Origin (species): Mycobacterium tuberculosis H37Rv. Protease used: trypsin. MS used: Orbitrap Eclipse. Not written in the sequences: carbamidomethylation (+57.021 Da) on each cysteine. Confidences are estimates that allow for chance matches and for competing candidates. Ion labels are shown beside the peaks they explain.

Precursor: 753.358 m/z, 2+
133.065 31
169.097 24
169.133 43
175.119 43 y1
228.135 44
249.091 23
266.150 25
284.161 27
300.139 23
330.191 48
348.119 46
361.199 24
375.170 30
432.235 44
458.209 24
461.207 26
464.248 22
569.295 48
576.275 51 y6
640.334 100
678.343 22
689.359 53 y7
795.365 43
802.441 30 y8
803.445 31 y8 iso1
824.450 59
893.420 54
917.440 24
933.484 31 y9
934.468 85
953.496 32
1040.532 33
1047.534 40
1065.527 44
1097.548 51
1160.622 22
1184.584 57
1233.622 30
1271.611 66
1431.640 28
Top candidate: SGEPAMMLIGGDATR - good
Modifications: none | Chemical formula: C61H104N18O22S2 | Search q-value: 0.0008 | Species: Mycobacterium tuberculosis | Precursor neutral mass: 1504.701 Da
Probable second peptide in the scan: AGVM(+15.99)TPVSACSSGSEAIAHAWR/3 at m/z 754.35, with b3 228.135, y2 361.199, b4 375.170, y3 432.235, y4 569.295, y5 640.334, y7 824.450, y8 953.496, y9 1040.532, y10 1097.548, y11 1184.584, y12 1271.611, y13 1431.640